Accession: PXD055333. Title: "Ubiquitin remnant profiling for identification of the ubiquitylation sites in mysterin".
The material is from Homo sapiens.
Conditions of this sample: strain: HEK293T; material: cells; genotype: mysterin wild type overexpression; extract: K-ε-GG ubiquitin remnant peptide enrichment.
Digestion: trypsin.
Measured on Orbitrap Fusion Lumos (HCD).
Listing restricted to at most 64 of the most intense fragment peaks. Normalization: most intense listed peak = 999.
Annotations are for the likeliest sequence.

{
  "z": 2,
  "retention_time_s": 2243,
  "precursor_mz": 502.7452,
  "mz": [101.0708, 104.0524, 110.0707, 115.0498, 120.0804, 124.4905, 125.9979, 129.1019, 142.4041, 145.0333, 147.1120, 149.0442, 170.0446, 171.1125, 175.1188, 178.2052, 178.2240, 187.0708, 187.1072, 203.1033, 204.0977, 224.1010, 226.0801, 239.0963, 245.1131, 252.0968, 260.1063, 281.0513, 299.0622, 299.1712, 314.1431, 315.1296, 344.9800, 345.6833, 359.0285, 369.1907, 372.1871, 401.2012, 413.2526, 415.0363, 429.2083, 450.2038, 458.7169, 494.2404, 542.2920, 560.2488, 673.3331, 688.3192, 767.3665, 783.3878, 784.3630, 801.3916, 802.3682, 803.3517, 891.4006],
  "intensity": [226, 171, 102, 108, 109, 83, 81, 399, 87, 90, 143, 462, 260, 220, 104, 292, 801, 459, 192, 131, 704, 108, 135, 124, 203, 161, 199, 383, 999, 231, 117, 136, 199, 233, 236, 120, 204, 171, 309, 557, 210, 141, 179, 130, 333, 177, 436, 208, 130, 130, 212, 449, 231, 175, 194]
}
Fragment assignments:
- 204.0977: y2
- 891.4006: y7
- 171.1125: b2
- 413.2526: b3
- 542.2920: b4
- 673.3331: b5
- 801.3916: b6
- 401.2012: b6(2+)
- 187.0708: y2-17
- 314.1431: y3-18
- 315.1296: y3-17
- 783.3878: b6-18
- 784.3630: b6-17
- 429.2083: int. GK[+114.0429]E
- 560.2488: int. GK[+114.0429]EM
- 101.0708: imm Q
- 104.0524: imm M
Likeliest peptide: IGK[+114.0429]EMQNA
Certainty: very high, 99%
Other possibilities: none close
Molecular formula: C40H69N13O15S; Precursor mass error: +0.2 ppm; Share of listed intensity explained: 35%; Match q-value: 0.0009; Observed mass: 1003.476 Da; Order not fixed by the main ion series: N7-A8